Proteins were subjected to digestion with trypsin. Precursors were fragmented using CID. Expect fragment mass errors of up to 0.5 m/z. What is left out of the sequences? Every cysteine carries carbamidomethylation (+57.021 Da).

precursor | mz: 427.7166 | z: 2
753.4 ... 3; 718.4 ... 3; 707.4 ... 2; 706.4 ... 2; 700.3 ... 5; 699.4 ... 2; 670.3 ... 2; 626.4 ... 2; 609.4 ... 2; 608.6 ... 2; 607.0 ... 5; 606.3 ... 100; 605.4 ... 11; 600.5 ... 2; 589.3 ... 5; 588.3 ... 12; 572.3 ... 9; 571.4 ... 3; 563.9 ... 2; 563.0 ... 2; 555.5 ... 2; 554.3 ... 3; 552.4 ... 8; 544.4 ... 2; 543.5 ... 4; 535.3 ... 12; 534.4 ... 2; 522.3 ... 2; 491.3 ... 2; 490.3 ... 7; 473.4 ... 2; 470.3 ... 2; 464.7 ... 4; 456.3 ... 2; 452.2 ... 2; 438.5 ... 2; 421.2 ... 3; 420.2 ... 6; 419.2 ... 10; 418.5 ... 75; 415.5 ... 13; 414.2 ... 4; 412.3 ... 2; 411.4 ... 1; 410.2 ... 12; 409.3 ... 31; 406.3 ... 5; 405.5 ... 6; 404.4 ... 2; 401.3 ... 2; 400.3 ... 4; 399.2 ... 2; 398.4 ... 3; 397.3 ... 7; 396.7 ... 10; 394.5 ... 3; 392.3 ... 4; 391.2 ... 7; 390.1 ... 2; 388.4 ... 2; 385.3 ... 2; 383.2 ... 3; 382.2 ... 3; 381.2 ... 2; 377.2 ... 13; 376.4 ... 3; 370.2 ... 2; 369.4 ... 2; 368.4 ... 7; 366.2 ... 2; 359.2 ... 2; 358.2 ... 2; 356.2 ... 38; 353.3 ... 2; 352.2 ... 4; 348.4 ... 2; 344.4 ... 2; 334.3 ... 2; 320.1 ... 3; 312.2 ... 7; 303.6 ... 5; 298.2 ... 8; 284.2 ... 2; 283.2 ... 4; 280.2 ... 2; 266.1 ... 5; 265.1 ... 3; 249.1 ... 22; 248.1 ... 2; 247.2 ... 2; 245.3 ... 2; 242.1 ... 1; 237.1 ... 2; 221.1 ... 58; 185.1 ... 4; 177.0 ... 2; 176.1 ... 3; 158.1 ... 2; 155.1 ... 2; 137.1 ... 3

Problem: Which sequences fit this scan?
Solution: TFADHQK[Label:13C(6)15N(2)], 0.99

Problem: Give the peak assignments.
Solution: y2 +QK[Label:13C(6)15N(2)] (283.2), y3 +H (420.2), y4 +D (535.3), y5 +A (606.3), y6 +F (753.4), y6^2 (377.2), b2 +TF (249.1), b3 +A (320.1), b5 +DH (572.3), b6 +Q (700.3), y1-18 (137.1), y2-17 (266.1), y5-18 (588.3), b5-18 (554.3), a2 (221.1), precursor-18^2 (418.5)

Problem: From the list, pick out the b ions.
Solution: b2, b3, b5 and b6.

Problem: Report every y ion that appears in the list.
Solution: y2, y3, y4, y5 and y6.